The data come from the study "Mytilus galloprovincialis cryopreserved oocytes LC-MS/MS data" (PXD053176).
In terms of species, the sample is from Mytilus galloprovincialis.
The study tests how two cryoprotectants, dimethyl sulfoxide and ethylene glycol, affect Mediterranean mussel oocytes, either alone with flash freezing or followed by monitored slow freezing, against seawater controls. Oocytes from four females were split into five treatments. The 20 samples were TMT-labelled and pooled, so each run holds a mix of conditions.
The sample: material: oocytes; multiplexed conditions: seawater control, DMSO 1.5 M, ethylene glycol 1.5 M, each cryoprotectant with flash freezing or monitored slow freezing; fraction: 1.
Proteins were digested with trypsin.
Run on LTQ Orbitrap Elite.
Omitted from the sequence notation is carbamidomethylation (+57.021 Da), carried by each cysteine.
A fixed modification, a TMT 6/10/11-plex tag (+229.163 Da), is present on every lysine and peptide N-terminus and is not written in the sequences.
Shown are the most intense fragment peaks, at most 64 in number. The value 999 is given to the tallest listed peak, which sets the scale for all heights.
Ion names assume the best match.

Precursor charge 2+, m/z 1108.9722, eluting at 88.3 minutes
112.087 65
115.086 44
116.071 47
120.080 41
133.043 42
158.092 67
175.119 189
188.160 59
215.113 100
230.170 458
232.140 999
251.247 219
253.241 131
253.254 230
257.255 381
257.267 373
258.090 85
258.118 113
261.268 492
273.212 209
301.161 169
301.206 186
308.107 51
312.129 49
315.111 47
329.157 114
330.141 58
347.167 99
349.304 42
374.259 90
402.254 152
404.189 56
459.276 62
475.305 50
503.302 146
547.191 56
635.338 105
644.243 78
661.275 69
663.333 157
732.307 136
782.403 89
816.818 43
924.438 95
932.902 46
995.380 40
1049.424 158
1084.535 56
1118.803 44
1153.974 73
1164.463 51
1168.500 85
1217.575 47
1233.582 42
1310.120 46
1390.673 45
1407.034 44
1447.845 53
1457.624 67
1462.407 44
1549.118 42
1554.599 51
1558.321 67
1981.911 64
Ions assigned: y1+ +R = 175.12, y2+ +G = 232.14, y3+ +N(deam) = 347.17, y4+ +G = 404.19, y6+ +PC = 661.28, y7+ +A = 732.31, y10+ +TSE = 1049.42, y11+ +D = 1164.46, y14+ +FNE = 1554.60, b1+ +A = 301.21, b2+ +T = 402.25, b3+ +T = 503.30, b4+ +C = 663.33, b6+ +FN = 924.44, y1-NH3+ = 158.09, y2-NH3+ = 215.11, y3-H2O+ = 329.16, y3-NH3+ = 330.14, y5-NH3+ = 547.19, y6-NH3+ = 644.24, a1+ = 273.21, a2+ = 374.26, a3+ = 475.31, a4+ = 635.34, int(PC) = 258.09, int(CF) = 308.11, int(PCG) = 315.11, imm R-NH3 = 112.09, imm F = 120.08, imm C(cam) = 133.04, tag ion = 230.17
Potential peptides:
  ATTCFNEDTSEAPCGN(deam)GR	near certain
Formula: C85[13C]4H138N25[15N]O36S2; Calculated monoisotopic mass: 2215.9313 Da; Cleavages seen: 13 of 17; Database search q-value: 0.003; Measured neutral mass: 2215.930 Da